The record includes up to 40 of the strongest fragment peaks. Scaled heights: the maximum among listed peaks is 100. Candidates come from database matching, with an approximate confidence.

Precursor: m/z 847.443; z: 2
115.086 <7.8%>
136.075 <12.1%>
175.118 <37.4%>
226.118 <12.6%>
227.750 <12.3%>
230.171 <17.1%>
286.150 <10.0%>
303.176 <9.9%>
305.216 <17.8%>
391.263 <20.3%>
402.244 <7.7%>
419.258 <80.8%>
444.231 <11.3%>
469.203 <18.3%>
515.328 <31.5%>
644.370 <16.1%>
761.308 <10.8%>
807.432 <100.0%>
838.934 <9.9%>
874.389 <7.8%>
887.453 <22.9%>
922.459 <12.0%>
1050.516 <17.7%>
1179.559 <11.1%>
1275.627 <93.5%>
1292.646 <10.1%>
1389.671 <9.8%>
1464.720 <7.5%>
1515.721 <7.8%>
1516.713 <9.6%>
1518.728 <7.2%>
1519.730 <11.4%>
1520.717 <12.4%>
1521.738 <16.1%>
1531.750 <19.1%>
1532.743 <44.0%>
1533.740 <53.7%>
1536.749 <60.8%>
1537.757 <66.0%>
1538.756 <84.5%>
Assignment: (tmtpro)-NPQQDYELVQR - confident, 99%
Modified residues: a TMTpro tag on the N-terminus; Backbone bonds with an ion: 9 of 10; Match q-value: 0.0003; Protein match: Mitogen-activated protein kinase kinase kinase kinase 5 (MAP4K5, Q9Y4K4); Protein positions: 15-25; Observed mass: 1692.871 Da; Stretches of unproven order: P2-Q3
Assignments:
115.086 <7.8%> ?
136.075 <12.1%> imm(Y)
175.118 <37.4%> y1
226.118 <12.6%> int PQ
227.750 <12.3%> ?
230.171 <17.1%> ?
286.150 <10.0%> y2-NH3
303.176 <9.9%> y2
305.216 <17.8%> whole tag
391.263 <20.3%> a1
402.244 <7.7%> y3
419.258 <80.8%> b1
444.231 <11.3%> ?
469.203 <18.3%> int PQQD
515.328 <31.5%> y4
644.370 <16.1%> b3
761.308 <10.8%> int PQQDYE
807.432 <100.0%> y6
838.934 <9.9%> parent-NH3++
874.389 <7.8%> ?
887.453 <22.9%> b5
922.459 <12.0%> y7
1050.516 <17.7%> b6
1179.559 <11.1%> b7
1275.627 <93.5%> y10
1292.646 <10.1%> b8
1389.671 <9.8%> ?
1464.720 <7.5%> ?
1515.721 <7.8%> ?
1516.713 <9.6%> ?
1518.728 <7.2%> ?
1519.730 <11.4%> ?
1520.717 <12.4%> ?
1521.738 <16.1%> ?
1531.750 <19.1%> ?
1532.743 <44.0%> ?
1533.740 <53.7%> ?
1536.749 <60.8%> ?
1537.757 <66.0%> ?
1538.756 <84.5%> ?

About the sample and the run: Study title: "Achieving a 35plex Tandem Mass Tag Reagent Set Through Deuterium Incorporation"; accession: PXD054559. Organism of origin: Homo sapiens. Recorded for this sample: material: cells. Protein digestion was performed with trypsin. Ions fragmented via HCD.